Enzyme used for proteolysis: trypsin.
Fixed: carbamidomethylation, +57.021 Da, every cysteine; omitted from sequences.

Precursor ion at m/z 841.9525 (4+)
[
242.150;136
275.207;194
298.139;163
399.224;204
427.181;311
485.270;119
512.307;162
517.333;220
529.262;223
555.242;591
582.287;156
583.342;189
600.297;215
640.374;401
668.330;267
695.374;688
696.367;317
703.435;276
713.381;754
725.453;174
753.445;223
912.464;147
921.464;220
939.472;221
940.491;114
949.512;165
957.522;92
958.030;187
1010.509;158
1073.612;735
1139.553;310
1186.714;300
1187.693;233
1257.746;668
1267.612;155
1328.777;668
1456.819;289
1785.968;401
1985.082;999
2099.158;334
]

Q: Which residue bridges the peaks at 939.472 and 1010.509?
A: Peak-to-peak difference 71.037; matches alanine (A), residue mass 71.037.

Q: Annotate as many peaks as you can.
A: 1985.082 y18; 713.381 b6; 1073.612 y9; 695.374 b6-H2O; 1257.746 y11; 1328.777 y12; 555.242 internal PEAEQ; 1785.968 y16; 427.181 internal PEAE; 1139.553 b10; 1186.714 y10; 1456.819 y13; 703.435 y6; 939.472 b8; 517.333 y4; 921.464 b8-H2O; 600.297 b5; 275.207 y2; 958.030 y17^2+ 13C; 298.139 internal PEA; 1010.509 b9; 582.287 b5-H2O; 1267.612 b11; 242.150 internal QL; 485.270 internal DKQL; 957.522 y17^2+

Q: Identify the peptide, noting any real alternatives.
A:
1. EVDKQLPEAEQLAQTDIQAAIEQLSVLEKK 99%

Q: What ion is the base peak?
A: The ion observed at m/z 1985.082 is y18. It represents the last 18 residues (AQTDIQAAIEQLSVLEKK), charge 1+.

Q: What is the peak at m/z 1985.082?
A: The annotation at m/z 1985.082 is y18, which stands for the last 18 residues (AQTDIQAAIEQLSVLEKK), charge 1+.